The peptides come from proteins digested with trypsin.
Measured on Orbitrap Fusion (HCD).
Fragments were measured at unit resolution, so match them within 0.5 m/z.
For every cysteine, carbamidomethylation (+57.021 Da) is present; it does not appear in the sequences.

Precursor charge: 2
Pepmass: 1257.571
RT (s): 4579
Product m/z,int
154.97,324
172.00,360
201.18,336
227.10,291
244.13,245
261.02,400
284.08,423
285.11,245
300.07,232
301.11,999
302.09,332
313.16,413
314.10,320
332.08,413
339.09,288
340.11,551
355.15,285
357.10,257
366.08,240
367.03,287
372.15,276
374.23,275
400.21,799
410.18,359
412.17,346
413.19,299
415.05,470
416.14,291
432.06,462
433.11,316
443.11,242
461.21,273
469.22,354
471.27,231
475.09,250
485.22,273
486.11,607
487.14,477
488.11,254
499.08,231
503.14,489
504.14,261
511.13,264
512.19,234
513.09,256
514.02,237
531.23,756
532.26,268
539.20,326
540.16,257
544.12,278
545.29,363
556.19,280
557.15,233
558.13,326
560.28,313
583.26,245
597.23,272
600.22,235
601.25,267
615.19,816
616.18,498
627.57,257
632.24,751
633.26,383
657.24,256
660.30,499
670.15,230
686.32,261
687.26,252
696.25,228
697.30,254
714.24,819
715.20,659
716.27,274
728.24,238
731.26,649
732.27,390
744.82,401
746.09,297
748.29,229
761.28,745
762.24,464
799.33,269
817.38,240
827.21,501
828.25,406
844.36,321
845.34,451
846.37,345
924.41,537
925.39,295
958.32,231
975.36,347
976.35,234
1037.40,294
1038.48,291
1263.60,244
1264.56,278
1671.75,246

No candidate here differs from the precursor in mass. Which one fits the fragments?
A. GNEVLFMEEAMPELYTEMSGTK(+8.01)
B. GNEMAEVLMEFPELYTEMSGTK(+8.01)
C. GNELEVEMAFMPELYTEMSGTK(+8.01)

B; GNEMAEVLMEFPELYTEMSGTK(+8.01). Matched ions (b and y): 13 for A, 17 for B and 12 for C.

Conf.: 99%
Peak identities:
y3	313.16
y4	400.21
y5	531.23
y6	660.30
y7	761.28
y8	924.41
y9	1037.40
y11	1263.60
b2	172.00
b3	301.11
b4	432.06
b5	503.14
b6	632.24
b7	731.26
b8	844.36
b9	975.36
b3-NH3	284.08
b4-NH3	415.05
b5-H2O	485.22
b5-NH3	486.11
b6-NH3	615.19
b7-NH3	714.24
b9-NH3	958.32
a5	475.09
b2-NH3 or y1	154.97
y5 iso1	532.26
b6 iso1	633.26
b7 iso1	732.27
y7 iso1	762.24
y8 iso1	925.39
b9 iso1	976.35